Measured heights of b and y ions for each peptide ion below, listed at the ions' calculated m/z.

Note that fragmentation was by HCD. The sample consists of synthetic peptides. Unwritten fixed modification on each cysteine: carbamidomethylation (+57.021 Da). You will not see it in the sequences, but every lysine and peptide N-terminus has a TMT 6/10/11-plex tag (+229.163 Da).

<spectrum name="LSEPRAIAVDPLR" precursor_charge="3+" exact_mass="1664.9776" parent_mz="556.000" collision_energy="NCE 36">
<peak_mz>175.119 343.254 385.256 406.745 430.286 442.264 498.806 500.283 534.324 554.335 559.329 583.858 599.351 641.372 670.388 689.898 746.440 783.472 854.509</peak_mz>
<relInt>23 4 100 5 6 1 1 1 4 44 40 4 2 92 4 3 2 2 3</relInt>
<ann>"y1" "b1" "y3" "b5^2+" "b2" "b6^2+" "b7^2+" "y4" "b8^2+" "y10^2+" "b3" "b9^2+" "y5" "b10^2+" "y6" "b11^2+" "b12^2+" "y7" "y8"</ann>
</spectrum>

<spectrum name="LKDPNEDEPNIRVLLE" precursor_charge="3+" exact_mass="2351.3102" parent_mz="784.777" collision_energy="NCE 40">
<peak_mz>148.060 261.145 343.254 350.760 408.273 456.800 473.297 513.821 578.342 629.398 635.856 700.377 700.512 742.482 748.904 805.925 815.539 856.525 862.467 953.578 1005.539 1082.620 1197.647 1270.704 1326.690 1399.747 1537.786</peak_mz>
<relInt>2 3 9 5 100 1 4 6 4 2 22 14 1 3 2 9 7 2 2 25 1 15 4 1 2 1 16</relInt>
<ann>"y1" "y2" "b1" "b2^2+" "b3^2+" "b4^2+" "y4" "b5^2+" "b6^2+" "y5" "b7^2+" "b8^2+" "b2" "y6" "b9^2+" "b10^2+" "b3" "y7" "b11^2+" "y8" "y15^2+" "y9" "y10" "b7" "y11" "b8" "y13"</ann>
</spectrum>

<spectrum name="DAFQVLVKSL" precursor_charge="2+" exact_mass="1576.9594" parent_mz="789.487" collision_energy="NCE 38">
<peak_mz>345.197 416.234 563.303 576.392 675.460 680.424 691.361 723.940 788.544 790.430 887.613 903.514 1002.582 1015.671 1162.740 1233.777</peak_mz>
<relInt>78 59 56 73 58 81 100 30 60 94 33 70 47 21 15 16</relInt>
<ann>"b1" "b2" "b3" "y3" "y4" "b8^2+" "b4" "b9^2+" "y5" "b5" "y6" "b6" "b7" "y7" "y8" "y9"</ann>
</spectrum>

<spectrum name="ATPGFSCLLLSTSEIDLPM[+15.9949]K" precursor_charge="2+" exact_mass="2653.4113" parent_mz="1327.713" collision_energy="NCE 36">
<peak_mz>301.207 376.276 402.255 620.364 703.398 733.448 790.430 848.475 950.460 961.559 1063.544 1176.628 1177.634 1278.681 1289.713 1365.713 1376.745 1477.792 1478.797 1693.867 1806.951 1921.978</peak_mz>
<relInt>62 62 90 88 35 44 27 15 54 6 75 100 29 8 71 15 27 10 10 12 6 23</relInt>
<ann>"b1" "y1" "b2" "y3" "b5" "y4" "b6" "y5" "b7" "y6" "b8" "b9" "y8" "y9" "b10" "y10" "b11" "b12" "y11" "b14" "b15" "b16"</ann>
</spectrum>